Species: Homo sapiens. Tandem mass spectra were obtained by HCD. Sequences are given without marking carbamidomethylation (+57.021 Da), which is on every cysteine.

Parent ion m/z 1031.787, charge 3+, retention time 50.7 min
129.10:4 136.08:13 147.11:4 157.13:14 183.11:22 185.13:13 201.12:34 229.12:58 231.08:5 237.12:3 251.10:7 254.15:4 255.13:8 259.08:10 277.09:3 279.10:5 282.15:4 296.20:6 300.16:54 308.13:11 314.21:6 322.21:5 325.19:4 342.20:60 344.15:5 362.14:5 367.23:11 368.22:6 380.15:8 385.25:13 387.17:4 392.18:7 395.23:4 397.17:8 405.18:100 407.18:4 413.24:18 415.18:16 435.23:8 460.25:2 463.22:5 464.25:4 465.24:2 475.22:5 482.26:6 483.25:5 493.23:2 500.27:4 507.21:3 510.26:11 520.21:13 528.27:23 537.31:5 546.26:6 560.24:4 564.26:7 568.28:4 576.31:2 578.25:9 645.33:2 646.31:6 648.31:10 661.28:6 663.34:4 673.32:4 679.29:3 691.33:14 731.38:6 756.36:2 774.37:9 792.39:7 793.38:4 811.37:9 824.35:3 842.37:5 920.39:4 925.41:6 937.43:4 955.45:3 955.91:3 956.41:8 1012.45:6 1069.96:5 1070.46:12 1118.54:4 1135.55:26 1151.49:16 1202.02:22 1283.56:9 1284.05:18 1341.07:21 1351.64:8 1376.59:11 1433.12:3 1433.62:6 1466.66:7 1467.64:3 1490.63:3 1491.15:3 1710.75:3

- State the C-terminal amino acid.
  K, that is, lysine.

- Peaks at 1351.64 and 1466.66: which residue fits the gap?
  The interval measures 115.02 and matches aspartate (D), residue mass 115.03.

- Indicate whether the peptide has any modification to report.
  Yes - deamidation on N20.

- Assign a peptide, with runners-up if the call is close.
  LDLADYTYDLAEEDDSEPLN(+0.98)YKDPCK
Confidence: almost certain

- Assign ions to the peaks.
  y1+ 147.11, y7+ 925.41, y9+ 1135.55, y9++ 568.28, y11+ 1351.64, y12+ 1466.66, y14+ 1710.75, y15++ 920.39, y16++ 955.91, y17++ 1012.45, y18++ 1069.96, y19++ 1151.49, y20++ 1202.02, y21++ 1283.56, y22++ 1341.07, y23++ 1376.59, y24++ 1433.12, y25++ 1490.63, b2+ 229.12, b3+ 342.20, b4+ 413.24, b5+ 528.27, b6+ 691.33, b7+ 792.39, b8+ 955.45, b9+ 1070.46, y1-H2O+ 129.10, y3-NH3+ 387.17, y9-NH3+ 1118.54, b4-H2O+ 395.23, b5-H2O+ 510.26, b6-H2O+ 673.32, b7-H2O+ 774.37, b8-H2O+ 937.43, a2+ 201.12, a3+ 314.21, a4+ 385.25, a5+ 500.27, a6+ 663.34, internal LA-CO 157.13, internal LA 185.13, internal DY-CO 251.10, internal DY 279.10, internal DLA 300.16, internal DYT-H2O 362.14, internal DYT 380.15, internal YDL 392.18, internal DLAD 415.18, internal LADY 463.22, internal TYDL 493.23, immonium Y 136.08, y16++ isotope 956.41, y21++ isotope 1284.05, y24++ isotope 1433.62

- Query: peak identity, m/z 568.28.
  What appears at m/z 568.28 is y9++, namely the last 9 residues (PLNYKDPCK), charge 2+.

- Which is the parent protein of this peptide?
  Bone morphogenetic protein 1 (BMP1, P13497), residues 23 to 48.

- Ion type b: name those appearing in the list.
  b2, b3, b4, b5, b6, b7, b8 and b9.

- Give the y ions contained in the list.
  y1, y7, y9, y11, y12, y14, y15, y16, y17, y18, y19, y20, y21, y22, y23, y24 and y25.